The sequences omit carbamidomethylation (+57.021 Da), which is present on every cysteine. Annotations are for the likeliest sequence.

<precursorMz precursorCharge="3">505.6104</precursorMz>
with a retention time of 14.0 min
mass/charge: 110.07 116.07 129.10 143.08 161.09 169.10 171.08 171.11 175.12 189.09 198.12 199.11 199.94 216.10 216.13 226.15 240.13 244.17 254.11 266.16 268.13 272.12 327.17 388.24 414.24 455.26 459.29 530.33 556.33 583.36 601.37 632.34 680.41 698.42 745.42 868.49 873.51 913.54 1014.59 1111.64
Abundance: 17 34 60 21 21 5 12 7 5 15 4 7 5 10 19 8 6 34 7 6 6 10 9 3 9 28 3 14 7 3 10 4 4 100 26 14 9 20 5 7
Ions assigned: y1-H2O (129.10); int. AA (143.08); a2 (161.09); int. PA (169.10); b2-H2O (171.08); int. PT-CO (171.11); b2 (189.09); int. SK-H2O (198.12); int. PT (199.11); int. TN (216.10); int. SK (216.13); y2-H2O (226.15); int. PAA (240.13); y2 (244.17); b3-H2O (272.12); int. PAAS (327.17); int. PTSK (414.24); int. PAASK (455.26); y4 (459.29); y5 (530.33); y11^2+ (556.33); y6-H2O (583.36); y6 (601.37); y7-H2O (680.41); y7 (698.42); y9 (913.54); y10 (1014.59); y11 (1111.64)
Ranking:
- STTNPTSKPAASKPK	0.99
Mass error: -0.4 ppm; Share of listed intensity explained: 77%; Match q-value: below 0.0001; From protein: Putative histone h1/h5 (G4V6K8); Location: 140-154

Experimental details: Derived from Schistosoma mansoni. Experimental condition: material: esophageal fragment; time: adult, 45 days after mouse infection. Enzyme used for proteolysis: trypsin.